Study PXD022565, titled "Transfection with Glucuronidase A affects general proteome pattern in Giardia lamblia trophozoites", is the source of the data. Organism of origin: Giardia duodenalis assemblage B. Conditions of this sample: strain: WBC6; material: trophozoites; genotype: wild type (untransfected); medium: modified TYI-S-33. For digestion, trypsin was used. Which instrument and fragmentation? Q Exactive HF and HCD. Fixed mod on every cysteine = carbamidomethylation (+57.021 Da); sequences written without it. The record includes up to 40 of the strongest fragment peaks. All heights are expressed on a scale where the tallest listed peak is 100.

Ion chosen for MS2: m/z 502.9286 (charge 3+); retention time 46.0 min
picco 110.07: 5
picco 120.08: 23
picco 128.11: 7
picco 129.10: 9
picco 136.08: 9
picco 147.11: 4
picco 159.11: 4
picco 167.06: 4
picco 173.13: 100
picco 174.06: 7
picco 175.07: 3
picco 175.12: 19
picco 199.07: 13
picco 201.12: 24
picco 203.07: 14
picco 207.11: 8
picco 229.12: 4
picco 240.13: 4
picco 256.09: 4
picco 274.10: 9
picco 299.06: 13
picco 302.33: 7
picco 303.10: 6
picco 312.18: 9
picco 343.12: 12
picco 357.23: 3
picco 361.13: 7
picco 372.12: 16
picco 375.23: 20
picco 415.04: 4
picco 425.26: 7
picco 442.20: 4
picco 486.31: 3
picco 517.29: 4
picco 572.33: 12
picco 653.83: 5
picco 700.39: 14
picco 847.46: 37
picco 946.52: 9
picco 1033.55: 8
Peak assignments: 110.07 imm(H) | 120.08 imm(F) | 173.13 a2 | 175.07 internal SD-CO | 175.12 y1 | 201.12 b2 | 203.07 internal SD | 312.18 y2 | 361.13 internal SDAS | 425.26 y3 | 517.29 y8^2 | 572.33 y4 | 653.83 y11^2 | 700.39 y5 | 847.46 y6 | 946.52 y7 | 1033.55 y8
Suggested sequence: SISDASVFQFLHR (confidence 99%)
Modifications: none
Molecular formula: C68H103N19O20
Precursor error: +0.9 ppm
Matched intensity: 64%
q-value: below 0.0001
Precursor neutral mass: 1505.764 Da
Order taken from the database: S1-I2, S3-A5